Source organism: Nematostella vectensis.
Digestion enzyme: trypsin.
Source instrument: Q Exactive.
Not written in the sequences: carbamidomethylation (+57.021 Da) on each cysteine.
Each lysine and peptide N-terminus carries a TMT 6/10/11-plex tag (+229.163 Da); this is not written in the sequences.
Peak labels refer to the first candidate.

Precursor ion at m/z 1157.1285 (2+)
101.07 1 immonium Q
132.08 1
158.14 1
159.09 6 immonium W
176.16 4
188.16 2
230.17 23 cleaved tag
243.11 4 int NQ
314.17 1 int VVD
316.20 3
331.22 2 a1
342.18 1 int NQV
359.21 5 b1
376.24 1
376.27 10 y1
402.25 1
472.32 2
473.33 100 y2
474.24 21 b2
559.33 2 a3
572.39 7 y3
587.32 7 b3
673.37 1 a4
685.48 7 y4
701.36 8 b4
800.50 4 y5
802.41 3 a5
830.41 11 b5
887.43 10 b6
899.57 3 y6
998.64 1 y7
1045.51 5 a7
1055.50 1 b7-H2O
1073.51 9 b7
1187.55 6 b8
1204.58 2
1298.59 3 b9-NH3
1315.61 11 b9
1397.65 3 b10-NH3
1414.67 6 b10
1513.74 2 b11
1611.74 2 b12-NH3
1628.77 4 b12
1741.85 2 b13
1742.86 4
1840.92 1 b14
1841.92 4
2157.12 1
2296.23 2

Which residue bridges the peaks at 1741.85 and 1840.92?
The interval measures 99.07 and matches valine (V), residue mass 99.07.

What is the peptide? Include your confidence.
EDINEGWNQVVDLVPK, 0.99

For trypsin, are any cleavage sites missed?
None were missed.

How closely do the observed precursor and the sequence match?
m/z calculated: 1157.1282. Resulting error: +0.3 ppm.

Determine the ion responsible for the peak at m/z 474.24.
The ion at m/z 474.24 is b2, corresponding to the first 2 residues (ED), charge 1+.

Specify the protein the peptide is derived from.
Alpha-actinin (alpha-actinin, I2G9C5), residues 295 to 310.